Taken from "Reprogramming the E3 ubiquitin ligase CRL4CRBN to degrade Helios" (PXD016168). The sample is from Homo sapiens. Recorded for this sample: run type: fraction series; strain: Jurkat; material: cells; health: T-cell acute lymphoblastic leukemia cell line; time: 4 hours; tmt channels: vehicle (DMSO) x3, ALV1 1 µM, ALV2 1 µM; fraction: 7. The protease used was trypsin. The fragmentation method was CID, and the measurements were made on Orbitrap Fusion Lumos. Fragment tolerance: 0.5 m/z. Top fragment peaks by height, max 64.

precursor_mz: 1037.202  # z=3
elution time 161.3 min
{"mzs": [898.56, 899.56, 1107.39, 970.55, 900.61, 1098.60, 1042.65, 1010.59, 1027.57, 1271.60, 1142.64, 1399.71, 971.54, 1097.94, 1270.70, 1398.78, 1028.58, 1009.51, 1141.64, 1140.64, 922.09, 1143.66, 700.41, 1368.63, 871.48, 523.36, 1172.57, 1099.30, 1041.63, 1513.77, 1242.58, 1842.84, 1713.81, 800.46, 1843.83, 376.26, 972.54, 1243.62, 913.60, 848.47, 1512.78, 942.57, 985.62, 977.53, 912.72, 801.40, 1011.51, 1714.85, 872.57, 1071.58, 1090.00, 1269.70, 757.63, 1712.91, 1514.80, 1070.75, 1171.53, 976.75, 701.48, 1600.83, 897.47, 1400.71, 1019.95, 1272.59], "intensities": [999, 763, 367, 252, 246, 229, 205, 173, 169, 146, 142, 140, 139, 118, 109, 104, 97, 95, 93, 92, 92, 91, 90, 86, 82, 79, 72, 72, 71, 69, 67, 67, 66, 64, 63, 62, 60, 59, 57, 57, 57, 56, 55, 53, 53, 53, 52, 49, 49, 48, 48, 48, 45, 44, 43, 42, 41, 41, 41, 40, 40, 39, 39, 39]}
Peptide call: [TMT6plex]-IEGGNGNVATQQNSLEQLEPDYFK[TMT6plex] - confident, 99%
Modified residues: a TMT 6/10/11-plex tag on the N-terminus and a TMT 6/10/11-plex tag on K24 | Calculated mass: 3108.5770 Da | Explained intensity: 46% | Backbone bonds with an ion: 15 of 23 | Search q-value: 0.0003 | Source protein: Receptor-binding cancer antigen expressed on SiSo cells (EBAG9, O00559) | Location: 73-96 | Order not fixed by the main ion series: I1-N5, G6-N7, E16-Q17, P20-Y22
Fragment annotation: 376.26 [y1]; 523.36 [y2]; 700.41 [b5]; 701.48 [b5 iso1]; 800.46 [b14^2+]; 871.48 [b7]; 872.57 [b7 iso1]; 898.56 [y5]; 942.57 [a8]; 970.55 [b8]; 971.54 [b8 iso1]; 985.62 [b17^2+]; 1009.51 [y6-18]; 1010.59 [y6-17]; 1011.51 [y6-17 iso1]; 1027.57 [y6]; 1028.58 [y6 iso1]; 1041.63 [b9]; 1070.75 [y16^2+]; 1140.64 [y7]; 1142.64 [b10]; 1143.66 [b10 iso1]; 1270.70 [b11]; 1398.78 [b12]; 1512.78 [b13]; 1712.91 [b15]